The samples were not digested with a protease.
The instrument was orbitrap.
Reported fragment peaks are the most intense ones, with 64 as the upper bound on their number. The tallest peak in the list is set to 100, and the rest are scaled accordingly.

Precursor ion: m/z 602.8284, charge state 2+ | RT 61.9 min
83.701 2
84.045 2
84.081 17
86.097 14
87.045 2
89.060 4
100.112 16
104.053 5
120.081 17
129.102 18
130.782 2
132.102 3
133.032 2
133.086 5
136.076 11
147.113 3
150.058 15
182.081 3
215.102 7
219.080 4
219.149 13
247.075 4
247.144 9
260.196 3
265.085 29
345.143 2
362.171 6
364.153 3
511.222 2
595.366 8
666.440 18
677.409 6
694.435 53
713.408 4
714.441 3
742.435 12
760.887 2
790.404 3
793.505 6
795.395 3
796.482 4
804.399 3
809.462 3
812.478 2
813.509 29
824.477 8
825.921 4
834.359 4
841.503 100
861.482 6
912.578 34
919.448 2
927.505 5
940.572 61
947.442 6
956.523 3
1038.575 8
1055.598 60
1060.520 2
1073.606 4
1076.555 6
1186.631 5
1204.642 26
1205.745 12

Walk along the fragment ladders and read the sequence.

Precursor m/z = 602.8284, charge = 2+, neutral mass = 1203.642 Da.

The y ladder begins at 19.018 (water plus a proton) and is read from the C-terminus:
y1 150.058: +131.040 = M
y2 265.085: +115.027 = D
y3 364.153: +99.068 = V
y4 511.222: +147.069 = F
y ion 1076.555: +565.333 = a stretch that the mass alone does not identify
What remains between the final y ion and the whole peptide (MH+)? 128.09 = K

The b series goes from the N-terminus, and its starting value is a proton (1.007):
b ion 595.366: +594.359 = a stretch that the mass alone does not identify
b ion 694.435: +99.069 = V
b ion 841.503: +147.068 = F
b ion 940.572: +99.069 = V
b ion 1055.598: +115.026 = D
Last b ion to whole peptide (MH+, less water): 131.04 = M

Joining the ladders at b 595.366 and y 1076.555: 466.26 = a stretch that the mass alone does not identify

Sequence with mass gaps: K[466.26]VFVDM.

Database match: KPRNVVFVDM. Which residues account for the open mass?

466.26 Da is PRNV, whose residues add up to 466.265.
Calculated mass 1203.643 Da; observed 1203.642 Da.

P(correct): 0.99
Peaks accounted for: 84.081 = K-NH3 immonium; 104.053 = M immonium; 120.081 = F immonium; 150.058 = y1; 215.102 = VD internal; 219.149 = VF-CO internal; 247.075 = y2-H2O; 247.144 = VF internal; 265.085 = y2; 362.171 = FVD internal; 364.153 = y3; 511.222 = y4; 595.366 = b5; 666.440 = a6; 677.409 = b6-NH3; 694.435 = b6; 713.408 = PRNVVF internal; 813.509 = a7; 824.477 = b7-NH3; 841.503 = b7; 912.578 = a8; 940.572 = b8; 1038.575 = b9-NH3; 1055.598 = b9; 1076.555 = y9; 1204.642 = parent